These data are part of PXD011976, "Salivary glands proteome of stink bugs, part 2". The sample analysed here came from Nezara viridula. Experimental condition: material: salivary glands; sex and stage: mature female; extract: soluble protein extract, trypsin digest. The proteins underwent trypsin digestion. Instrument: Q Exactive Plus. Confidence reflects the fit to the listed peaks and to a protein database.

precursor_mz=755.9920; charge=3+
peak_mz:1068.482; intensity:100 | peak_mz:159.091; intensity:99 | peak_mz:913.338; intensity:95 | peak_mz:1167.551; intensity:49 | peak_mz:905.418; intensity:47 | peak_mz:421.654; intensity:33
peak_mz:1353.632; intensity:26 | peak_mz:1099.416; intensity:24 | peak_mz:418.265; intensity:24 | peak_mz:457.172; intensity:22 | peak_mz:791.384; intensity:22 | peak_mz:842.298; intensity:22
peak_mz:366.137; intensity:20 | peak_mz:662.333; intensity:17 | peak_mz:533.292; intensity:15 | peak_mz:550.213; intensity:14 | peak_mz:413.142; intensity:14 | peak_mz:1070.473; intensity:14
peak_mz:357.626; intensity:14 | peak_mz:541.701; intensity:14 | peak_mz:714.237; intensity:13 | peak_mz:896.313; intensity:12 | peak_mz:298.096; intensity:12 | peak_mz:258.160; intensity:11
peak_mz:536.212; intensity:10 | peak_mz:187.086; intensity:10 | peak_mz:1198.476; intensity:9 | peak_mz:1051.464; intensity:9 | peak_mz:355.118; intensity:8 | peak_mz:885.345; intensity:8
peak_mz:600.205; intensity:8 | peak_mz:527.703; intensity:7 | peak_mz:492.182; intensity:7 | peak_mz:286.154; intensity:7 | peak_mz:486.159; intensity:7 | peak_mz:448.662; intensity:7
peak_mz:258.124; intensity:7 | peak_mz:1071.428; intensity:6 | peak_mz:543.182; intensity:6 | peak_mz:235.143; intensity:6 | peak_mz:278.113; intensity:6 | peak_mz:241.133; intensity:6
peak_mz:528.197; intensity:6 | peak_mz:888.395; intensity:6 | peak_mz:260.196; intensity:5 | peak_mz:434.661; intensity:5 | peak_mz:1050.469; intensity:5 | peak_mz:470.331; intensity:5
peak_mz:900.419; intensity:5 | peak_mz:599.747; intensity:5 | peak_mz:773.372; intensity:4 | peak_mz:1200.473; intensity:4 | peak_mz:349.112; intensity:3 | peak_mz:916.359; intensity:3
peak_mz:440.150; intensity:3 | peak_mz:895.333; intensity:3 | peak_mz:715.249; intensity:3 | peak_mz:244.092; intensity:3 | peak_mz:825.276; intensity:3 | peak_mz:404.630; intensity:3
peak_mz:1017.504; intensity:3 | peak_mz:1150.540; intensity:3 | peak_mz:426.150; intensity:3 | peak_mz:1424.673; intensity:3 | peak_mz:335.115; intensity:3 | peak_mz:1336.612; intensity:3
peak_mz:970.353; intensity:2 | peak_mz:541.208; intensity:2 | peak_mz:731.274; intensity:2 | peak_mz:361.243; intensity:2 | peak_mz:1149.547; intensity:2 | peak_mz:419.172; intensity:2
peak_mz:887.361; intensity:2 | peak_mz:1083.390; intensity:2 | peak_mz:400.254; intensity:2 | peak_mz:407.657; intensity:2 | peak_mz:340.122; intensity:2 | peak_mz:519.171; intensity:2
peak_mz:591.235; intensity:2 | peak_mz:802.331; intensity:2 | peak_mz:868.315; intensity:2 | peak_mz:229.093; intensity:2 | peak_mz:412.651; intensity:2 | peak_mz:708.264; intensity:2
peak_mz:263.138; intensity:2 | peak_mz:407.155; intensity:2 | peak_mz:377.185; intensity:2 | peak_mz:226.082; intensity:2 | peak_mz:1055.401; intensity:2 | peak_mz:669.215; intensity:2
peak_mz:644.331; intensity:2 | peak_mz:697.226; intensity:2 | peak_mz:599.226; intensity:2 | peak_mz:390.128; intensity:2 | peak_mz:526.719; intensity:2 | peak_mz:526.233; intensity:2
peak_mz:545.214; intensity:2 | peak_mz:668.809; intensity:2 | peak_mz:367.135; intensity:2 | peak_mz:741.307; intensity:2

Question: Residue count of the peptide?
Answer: Residue count: 20.

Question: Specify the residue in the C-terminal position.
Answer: The residue is lysine (K).

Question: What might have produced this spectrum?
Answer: C(+57.02)HGMGGNQAWVYNEEDGTIK
Assignment confidence: 0.99

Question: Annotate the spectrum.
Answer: 159.091 imm. W; 226.082 internal NE-18; 229.093 internal GGN; 235.143 internal VY-28; 244.092 internal NE; 258.124 internal AW; 258.160 internal WV-28; 260.196 y2; 263.138 internal VY; 278.113 internal YN; 286.154 internal WV; 298.096 b2; 349.112 b7-17(2+); 355.118 b3; 357.626 b7(2+); 361.243 y3; 400.254 y4-18; 407.155 internal YNE; 412.651 b8-18(2+); 413.142 b8-17(2+); 418.265 y4; 421.654 b8(2+); 448.662 b9-17(2+); 457.172 b9(2+); 486.159 b4; 526.233 y9-17(2+); 533.292 y5; 541.208 b10-18(2+); 541.701 b10-17(2+); 543.182 b5; 550.213 b10(2+); 591.235 b11-17(2+); 599.747 b11(2+); 600.205 b6; 662.333 y6; 668.809 y11-17(2+); 714.237 b7; 773.372 y7-18; 791.384 y7; 825.276 b8-17; 842.298 b8; 885.345 a9; 888.395 y8-17; 895.333 b9-18; 896.313 b9-17; 905.418 y8; 913.338 b9; 1050.469 y9-18; 1051.464 y9-17; 1068.482 y9; 1071.428 a10; 1099.416 b10; 1149.547 y10-18; 1167.551 y10; 1198.476 b11; 1336.612 y11-17; 1353.632 y11; 1424.673 y12

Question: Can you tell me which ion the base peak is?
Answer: That's y9 at m/z 1068.482, in other words the last 9 residues (YNEEDGTIK), charge 1+.

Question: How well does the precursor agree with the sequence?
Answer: The m/z calculates to 755.9932, so the error is -1.6 ppm.

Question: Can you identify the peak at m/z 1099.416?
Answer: The peak at m/z 1099.416 is b10: the first 10 residues (CHGMGGNQAW), charge 1+.